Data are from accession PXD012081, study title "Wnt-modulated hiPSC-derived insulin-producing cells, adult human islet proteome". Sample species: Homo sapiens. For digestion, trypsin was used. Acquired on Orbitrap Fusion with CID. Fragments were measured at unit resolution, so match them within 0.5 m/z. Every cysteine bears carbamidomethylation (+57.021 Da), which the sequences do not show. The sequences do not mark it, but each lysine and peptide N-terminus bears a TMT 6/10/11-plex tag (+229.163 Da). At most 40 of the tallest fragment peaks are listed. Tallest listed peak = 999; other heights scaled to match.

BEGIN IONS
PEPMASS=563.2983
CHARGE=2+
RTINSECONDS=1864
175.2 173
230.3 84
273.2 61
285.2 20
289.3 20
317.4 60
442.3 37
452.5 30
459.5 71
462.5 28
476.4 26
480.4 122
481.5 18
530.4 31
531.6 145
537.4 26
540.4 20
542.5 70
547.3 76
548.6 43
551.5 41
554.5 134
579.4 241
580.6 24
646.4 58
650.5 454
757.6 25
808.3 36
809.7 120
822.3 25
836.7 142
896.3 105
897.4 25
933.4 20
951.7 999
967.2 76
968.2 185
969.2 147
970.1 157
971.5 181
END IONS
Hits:
  SYVAWDR 99%
Mods: only the fixed ones | Chemical formula: C49[13C]4H77N12[15N]O14 | Calculated monoisotopic mass: 1124.5817 Da | Error: +0.3 ppm | Bonds covered: 6 of 6 | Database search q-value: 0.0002 | Measured neutral mass: 1124.582 Da | Order taken from the database: none
Interpreted peaks:
m/z 951.7: b6
m/z 650.5: b4
m/z 579.4: b3
m/z 175.2: y1
m/z 836.7: b5
m/z 554.5: prec-H2O(2+)
m/z 480.4: b2
m/z 809.7: y6
m/z 547.3: y4
m/z 459.5: y3-NH3
m/z 273.2: y2-NH3
m/z 317.4: b1
m/z 646.4: y5
m/z 551.5: a3
m/z 530.4: y4-NH3
m/z 452.5: a2
m/z 462.5: b2-H2O
m/z 476.4: y3
m/z 580.6: b3 13C
m/z 289.3: a1
m/z 481.5: b2 13C